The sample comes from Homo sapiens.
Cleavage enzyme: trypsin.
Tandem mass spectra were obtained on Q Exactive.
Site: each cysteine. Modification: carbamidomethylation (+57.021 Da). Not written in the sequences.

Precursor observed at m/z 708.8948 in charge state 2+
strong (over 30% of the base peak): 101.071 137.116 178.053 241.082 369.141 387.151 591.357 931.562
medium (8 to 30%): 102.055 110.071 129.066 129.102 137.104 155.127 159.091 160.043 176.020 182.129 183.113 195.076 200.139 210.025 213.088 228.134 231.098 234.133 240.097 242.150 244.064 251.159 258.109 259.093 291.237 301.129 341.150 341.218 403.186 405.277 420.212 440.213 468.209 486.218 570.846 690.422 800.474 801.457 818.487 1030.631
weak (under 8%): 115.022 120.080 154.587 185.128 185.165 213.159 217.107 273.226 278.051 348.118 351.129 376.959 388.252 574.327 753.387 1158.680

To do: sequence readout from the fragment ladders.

The precursor, m/z 708.8948 with charge state 2+, has neutral mass 1415.775 Da.

From the C-terminus, the y series, with water plus one proton (19.018) as its origin:
y1 155.127: +136.109 = K(+8.01)
y2 291.237: +136.110 = K(+8.01)
y3 405.277: +114.040 = N
y4 591.357: +186.080 = W
y5 690.422: +99.065 = V
y6 818.487: +128.065 = Q
y7 931.562: +113.075 = L/I
y8 1030.631: +99.069 = V
y9 1158.680: +128.049 = Q
Step from the final y ion to the whole peptide (MH+): 258.10 = perhaps E + E

b series read N-terminus first; origin at a proton (1.007):
b2 259.093: +258.086 = perhaps E + E
b3 387.151: +128.058 = Q
b4 486.218: +99.067 = V

Together the steps give [gap 258.086]QVLQVWNK[+8.0142]K[+8.0142], with each open stretch written as its mass. L stands for leucine or isoleucine, which have the same mass.

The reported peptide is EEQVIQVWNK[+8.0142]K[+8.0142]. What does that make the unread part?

258.086 = EE (calculated 258.085)
Whole peptide: calculated 1415.774 Da, measured 1415.775.

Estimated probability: 99%
Ion assignments: 369.14: b3-18, 101.07: Imm-Q, 241.08: b2-18, 137.12: y1-18, 931.56: y7, 387.15: b3, 591.36: y4, 200.14: int QV-28, 468.21: b4-18, 231.10: a2, 341.22: int QVI, 818.49: y6, 690.42: y5, 251.16: int NK[+8.0142], 242.15: int IQ, 228.13: int QV, 405.28: y3, 258.11: int EQ, 291.24: y2, 486.22: b4, 240.10: int EQ-18, 801.46: y6-17, 259.09: b2, 102.06: a1, 1030.63: y8, 155.13: y1, 159.09: Imm-W, 301.13: int WN, 388.25: y3-17, 574.33: y4-17, 1158.68: y9, 185.17: int VI-28, 273.23: y2-18, 213.16: int VI